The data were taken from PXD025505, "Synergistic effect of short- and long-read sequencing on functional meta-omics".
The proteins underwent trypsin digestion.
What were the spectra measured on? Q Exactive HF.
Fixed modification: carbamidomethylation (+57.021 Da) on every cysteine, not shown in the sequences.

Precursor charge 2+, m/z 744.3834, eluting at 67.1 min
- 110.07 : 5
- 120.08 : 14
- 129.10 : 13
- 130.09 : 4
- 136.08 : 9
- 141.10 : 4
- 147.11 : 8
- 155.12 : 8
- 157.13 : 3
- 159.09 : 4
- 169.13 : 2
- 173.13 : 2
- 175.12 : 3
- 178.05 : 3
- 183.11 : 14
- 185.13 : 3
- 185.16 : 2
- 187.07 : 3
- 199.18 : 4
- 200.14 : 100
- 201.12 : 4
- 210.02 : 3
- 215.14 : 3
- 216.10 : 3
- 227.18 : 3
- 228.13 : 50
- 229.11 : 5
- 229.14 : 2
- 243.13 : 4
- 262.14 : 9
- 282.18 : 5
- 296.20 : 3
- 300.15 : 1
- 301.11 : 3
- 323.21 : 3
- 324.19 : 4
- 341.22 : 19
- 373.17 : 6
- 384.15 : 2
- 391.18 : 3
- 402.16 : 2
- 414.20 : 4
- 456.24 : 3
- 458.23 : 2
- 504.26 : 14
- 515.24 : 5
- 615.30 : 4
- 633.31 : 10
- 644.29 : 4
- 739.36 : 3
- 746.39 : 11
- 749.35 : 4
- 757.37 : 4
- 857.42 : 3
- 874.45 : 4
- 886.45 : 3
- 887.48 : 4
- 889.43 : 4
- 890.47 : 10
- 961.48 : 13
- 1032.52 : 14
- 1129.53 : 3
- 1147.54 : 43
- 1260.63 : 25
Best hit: NLIDASQLELEDK (confidence 99%)
Molecular formula: C63H106N16O25
Monoisotopic mass: 1486.7515 Da
Matched intensity: 73%
Bonds covered: 11 of 12
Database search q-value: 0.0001
Measured neutral mass: 1486.752 Da
Residues whose order the peaks leave open: N1-L2
Identified fragments: 147.11 [y1] | 262.14 [y2] | 391.18 [y3] | 504.26 [y4] | 633.31 [y5] | 746.39 [y6] | 874.45 [y7] | 961.48 [y8] | 1032.52 [y9] | 1147.54 [y10] | 1260.63 [y11] | 228.13 [b2] | 341.22 [b3] | 456.24 [b4] | 129.10 [y1-H2O] | 130.09 [y1-NH3] | 373.17 [y3-H2O] | 615.30 [y5-H2O] | 857.42 [y7-NH3] | 1129.53 [y10-H2O] | 323.21 [b3-H2O] | 324.19 [b3-NH3] | 200.14 [a2] | 187.07 [int DA] | 199.18 [int LI-CO] | 215.14 [int LE-CO] | 216.10 [int SQ] | 227.18 [int LI] | 243.13 [int LE] | 300.15 [int IDA] | 402.16 [int DASQ] | 458.23 [int SQLE]